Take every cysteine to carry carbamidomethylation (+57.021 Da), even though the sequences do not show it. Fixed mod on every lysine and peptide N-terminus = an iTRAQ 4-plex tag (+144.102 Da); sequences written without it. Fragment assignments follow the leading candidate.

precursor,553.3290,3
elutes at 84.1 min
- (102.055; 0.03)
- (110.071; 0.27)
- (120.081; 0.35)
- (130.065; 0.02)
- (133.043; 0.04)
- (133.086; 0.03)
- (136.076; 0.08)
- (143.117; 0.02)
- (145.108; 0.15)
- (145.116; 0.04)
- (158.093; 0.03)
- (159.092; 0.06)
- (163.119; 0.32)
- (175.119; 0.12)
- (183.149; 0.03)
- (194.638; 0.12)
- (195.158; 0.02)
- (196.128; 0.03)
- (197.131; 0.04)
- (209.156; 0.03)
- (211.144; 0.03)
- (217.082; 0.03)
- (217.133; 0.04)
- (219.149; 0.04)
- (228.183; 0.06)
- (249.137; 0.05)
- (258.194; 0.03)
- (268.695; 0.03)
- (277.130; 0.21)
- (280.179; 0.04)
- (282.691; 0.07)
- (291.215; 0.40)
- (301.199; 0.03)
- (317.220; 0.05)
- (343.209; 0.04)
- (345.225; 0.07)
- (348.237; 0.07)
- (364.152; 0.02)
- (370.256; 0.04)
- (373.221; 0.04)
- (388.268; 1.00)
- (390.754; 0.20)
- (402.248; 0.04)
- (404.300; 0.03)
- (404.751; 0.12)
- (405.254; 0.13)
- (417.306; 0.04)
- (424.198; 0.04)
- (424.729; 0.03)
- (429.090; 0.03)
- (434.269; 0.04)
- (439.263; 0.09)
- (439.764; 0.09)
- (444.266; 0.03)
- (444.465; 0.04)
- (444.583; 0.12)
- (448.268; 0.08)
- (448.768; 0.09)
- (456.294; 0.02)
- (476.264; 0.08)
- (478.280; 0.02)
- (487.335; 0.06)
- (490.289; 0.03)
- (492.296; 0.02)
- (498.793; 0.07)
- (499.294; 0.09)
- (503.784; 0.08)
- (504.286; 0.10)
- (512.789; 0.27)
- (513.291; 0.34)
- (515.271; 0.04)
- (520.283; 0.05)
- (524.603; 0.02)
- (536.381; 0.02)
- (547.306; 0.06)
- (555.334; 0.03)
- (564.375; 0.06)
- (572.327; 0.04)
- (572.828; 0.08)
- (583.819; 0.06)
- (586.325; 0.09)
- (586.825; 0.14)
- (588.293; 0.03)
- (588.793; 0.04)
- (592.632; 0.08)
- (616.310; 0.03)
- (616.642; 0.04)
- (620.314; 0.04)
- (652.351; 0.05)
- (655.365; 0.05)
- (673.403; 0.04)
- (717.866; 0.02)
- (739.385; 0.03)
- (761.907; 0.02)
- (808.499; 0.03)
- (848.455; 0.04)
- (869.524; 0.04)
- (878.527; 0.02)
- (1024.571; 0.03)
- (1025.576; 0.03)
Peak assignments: 102.055: imm(E); 120.081: imm(F); 145.108: whole tag; 194.638: y2++; 209.156: b1++; 282.691: b2++; 291.215: y1; 364.152: internal FSE; 370.256: y2-H2O; 373.221: y5-H2O++; 388.268: y2; 404.751: b4++; 417.306: b1; 439.263: b5-H2O++; 439.764: b5-H2O++ isotope; 448.268: b5++; 448.768: b5++ isotope; 487.335: y3; 503.784: b6-H2O++; 504.286: b6-H2O++ isotope; 512.789: b6++; 513.291: b6++ isotope; 536.381: a2; 564.375: b2; 586.325: b7++; 808.499: b4; 1024.571: b6; 1025.576: b6 isotope
Sequence: KFPFSEFVPK, firm, 99%
Mods: only the fixed ones
Bond coverage: 8 of 9
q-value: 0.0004
From protein: Exocyst complex component 6B (EXOC6B, Q9Y2D4)
Protein positions: 487-496
Organism: Homo sapiens
Neutral mass: 1656.965 Da

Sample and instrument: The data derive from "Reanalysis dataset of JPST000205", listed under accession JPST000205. Sample organism: Homo sapiens. Recorded for this sample: strain: HCT116; material: cells; health: colorectal cancer; itraq mix: metastatic clone (116, 117) vs non-metastatic parent clone (114, 115). The proteins underwent trypsin digestion. The instrument in this experiment was LTQ Orbitrap Velos.